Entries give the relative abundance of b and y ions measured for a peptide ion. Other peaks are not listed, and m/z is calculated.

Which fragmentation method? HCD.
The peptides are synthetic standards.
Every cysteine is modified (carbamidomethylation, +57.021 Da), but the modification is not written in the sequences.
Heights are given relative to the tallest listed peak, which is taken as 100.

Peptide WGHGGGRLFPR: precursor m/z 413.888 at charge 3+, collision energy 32
175.119 18 y1
244.108 2 b2
272.172 21 y2
373.227 4 y6++
381.167 2 b3
401.738 8 y7++
419.240 14 y3
430.248 93 y8++
498.778 35 y9++
527.289 100 y10++
532.324 12 y4
552.231 4 b6
859.490 3 y8

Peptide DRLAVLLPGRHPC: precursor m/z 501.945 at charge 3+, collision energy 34
179.048 12 y1
228.632 1 b4++
272.135 1 b2
276.101 34 y2
278.166 1 b5++
313.645 1 y5++
334.708 1 b6++
362.171 46 y6++
385.219 1 b3
413.160 2 y3
418.713 3 y7++
456.257 9 b4
546.338 16 b10++
555.325 53 b5
569.261 1 y4
614.867 9 b11++
626.283 11 y5
668.409 74 b6
723.336 100 y6
781.493 14 b7
836.420 4 y7
935.567 1 b9
949.504 1 y8
1091.668 1 b10

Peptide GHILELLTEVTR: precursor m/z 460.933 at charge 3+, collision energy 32
175.119 19 y1
195.088 39 b2
276.167 15 y2
303.166 5 y5++
308.172 32 b3
375.235 50 y3
421.256 14 b4
439.261 1 b8++
504.278 47 y4
550.298 57 b5
605.325 100 y5
663.382 55 b6
718.409 10 y6
776.466 6 b7
877.514 1 b8

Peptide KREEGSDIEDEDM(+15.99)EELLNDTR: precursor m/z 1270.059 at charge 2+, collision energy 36
175.119 10 y1
276.167 100 y2
285.203 3 b2
391.194 4 y3
505.237 6 y4
543.289 8 b4
618.321 3 y5
687.342 3 b6
731.405 8 y6
802.369 38 b7
860.447 3 y7
989.490 4 y8
1044.496 8 b9
1136.525 3 y9
1159.523 23 b10
1288.565 5 b11
1403.592 18 b12

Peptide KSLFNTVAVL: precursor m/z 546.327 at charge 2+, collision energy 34
132.102 100 y1
231.170 26 y2
346.192 9 b6++
395.727 9 b7++
590.330 11 b5
691.377 45 b6
861.483 74 b8
960.551 22 b9

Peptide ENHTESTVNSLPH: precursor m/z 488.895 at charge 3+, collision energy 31
156.077 19 y1
244.093 1 b2
253.130 100 y2
284.148 1 y5++
306.125 1 b5++
333.682 1 y6++
366.214 6 y3
381.152 6 b3
400.164 1 b7++
453.246 11 y4
482.199 7 b4
567.289 30 y5
611.242 12 b5
666.357 4 y6
698.274 6 b6
799.322 10 b7
898.390 1 b8

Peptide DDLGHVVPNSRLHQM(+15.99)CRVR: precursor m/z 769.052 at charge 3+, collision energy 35
175.119 39 y1
231.061 22 b2
274.187 8 y2
344.145 6 b3
401.167 4 b4
430.288 6 y3
538.226 100 b5
590.319 5 y4
595.799 4 b11++
636.332 11 y9++
637.294 52 b6
720.871 3 b13++
736.362 42 b7
736.870 17 y11++
785.396 38 y12++
834.930 28 y13++
884.464 16 y14++
952.994 3 y15++
981.505 4 y16++

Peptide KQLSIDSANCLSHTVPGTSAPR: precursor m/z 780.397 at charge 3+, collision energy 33
175.119 7 y1
257.161 9 b2
266.148 3 y5++
272.172 6 y2
370.245 9 b3
430.241 3 y4
511.773 5 y10++
531.289 3 y5
570.361 4 b5
588.310 4 y6
685.363 100 y7
748.867 3 y14++
778.380 4 b14++
784.431 20 y8
827.902 10 y16++
827.914 10 b15++
843.457 3 b8
885.479 26 y9
941.957 5 y18++
957.500 3 b9
985.473 11 y19++
1022.538 12 y10
1042.016 16 y20++
1109.570 17 y11
1222.654 4 y12
1317.647 4 b12